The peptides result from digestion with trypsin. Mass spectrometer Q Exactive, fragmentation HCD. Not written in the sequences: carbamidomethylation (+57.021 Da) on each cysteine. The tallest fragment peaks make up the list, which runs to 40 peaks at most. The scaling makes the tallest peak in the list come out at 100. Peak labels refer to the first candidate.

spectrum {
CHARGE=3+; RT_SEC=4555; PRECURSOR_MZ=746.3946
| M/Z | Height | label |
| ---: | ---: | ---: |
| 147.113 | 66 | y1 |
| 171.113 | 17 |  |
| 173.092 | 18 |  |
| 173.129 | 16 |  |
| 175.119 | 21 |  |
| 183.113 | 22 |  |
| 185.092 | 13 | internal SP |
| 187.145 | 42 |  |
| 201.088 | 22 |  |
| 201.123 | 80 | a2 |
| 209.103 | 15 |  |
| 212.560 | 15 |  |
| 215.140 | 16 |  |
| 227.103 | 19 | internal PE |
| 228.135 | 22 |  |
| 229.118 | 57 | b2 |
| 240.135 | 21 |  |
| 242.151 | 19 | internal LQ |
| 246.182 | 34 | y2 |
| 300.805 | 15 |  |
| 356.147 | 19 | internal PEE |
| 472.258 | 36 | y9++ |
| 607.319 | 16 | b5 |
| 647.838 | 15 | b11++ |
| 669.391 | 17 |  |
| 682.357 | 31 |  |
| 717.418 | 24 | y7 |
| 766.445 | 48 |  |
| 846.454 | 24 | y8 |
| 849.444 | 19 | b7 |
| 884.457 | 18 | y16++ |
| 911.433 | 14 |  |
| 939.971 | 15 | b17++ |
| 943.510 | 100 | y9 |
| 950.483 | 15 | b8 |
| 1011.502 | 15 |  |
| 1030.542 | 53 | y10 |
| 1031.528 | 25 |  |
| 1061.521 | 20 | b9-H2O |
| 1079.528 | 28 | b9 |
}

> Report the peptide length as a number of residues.
The peptide is 20 residues long.

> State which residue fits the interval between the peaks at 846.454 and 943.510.
Between the peaks lies a gap of 97.056, matching proline (P), for which the residue mass is 97.053.

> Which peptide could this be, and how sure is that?
1. EVLQHLETEKSPEESAALVK	99%

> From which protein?
Geranylgeranyl transferase type-2 subunit alpha (Rabggta, Q08602), residues 71 to 90.